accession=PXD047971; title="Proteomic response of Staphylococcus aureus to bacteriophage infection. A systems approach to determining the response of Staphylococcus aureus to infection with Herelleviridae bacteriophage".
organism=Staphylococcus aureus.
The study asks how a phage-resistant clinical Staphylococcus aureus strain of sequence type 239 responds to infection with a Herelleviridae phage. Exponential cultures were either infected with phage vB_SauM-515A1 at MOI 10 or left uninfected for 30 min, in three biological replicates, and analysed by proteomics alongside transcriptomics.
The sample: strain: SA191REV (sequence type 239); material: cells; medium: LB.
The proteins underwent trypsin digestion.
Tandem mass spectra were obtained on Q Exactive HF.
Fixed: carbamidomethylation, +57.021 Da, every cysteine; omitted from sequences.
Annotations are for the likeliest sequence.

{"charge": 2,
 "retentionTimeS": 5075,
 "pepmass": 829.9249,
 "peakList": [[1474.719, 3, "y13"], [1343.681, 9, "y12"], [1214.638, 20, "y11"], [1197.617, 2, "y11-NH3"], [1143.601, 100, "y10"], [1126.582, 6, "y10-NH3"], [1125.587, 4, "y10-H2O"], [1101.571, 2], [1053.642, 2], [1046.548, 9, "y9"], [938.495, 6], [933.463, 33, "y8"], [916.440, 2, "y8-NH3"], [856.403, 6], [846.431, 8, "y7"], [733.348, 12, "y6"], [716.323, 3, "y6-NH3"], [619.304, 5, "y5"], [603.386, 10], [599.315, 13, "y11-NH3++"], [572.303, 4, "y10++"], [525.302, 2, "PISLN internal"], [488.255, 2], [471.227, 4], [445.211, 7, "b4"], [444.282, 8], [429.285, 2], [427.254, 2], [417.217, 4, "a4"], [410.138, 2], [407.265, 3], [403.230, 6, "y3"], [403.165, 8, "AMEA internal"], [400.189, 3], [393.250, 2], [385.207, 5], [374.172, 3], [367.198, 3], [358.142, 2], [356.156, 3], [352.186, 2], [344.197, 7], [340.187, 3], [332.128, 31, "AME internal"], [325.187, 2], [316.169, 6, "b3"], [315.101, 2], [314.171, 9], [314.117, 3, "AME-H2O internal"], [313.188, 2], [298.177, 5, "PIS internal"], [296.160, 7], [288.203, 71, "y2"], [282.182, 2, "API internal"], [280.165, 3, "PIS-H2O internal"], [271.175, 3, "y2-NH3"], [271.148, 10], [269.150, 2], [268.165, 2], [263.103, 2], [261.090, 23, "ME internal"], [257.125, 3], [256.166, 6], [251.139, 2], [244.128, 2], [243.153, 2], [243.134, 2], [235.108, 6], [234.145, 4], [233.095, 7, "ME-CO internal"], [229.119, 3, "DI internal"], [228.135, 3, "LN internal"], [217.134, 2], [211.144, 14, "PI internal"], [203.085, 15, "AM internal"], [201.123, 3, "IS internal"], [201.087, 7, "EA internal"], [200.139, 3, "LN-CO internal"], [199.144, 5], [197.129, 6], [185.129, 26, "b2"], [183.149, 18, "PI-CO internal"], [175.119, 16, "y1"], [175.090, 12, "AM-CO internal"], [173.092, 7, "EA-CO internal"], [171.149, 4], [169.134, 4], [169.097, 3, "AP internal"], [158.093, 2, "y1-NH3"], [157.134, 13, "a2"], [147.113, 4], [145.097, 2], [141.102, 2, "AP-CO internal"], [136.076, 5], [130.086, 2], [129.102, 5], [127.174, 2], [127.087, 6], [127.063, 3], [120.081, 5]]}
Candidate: LAMEAPISLNSEDIR (99%)
Theoretical neutral mass: 1657.8345 Da
Intensity explained: 73%
Bond coverage: 12 of 14
Cleavage: one end was not made by the enzyme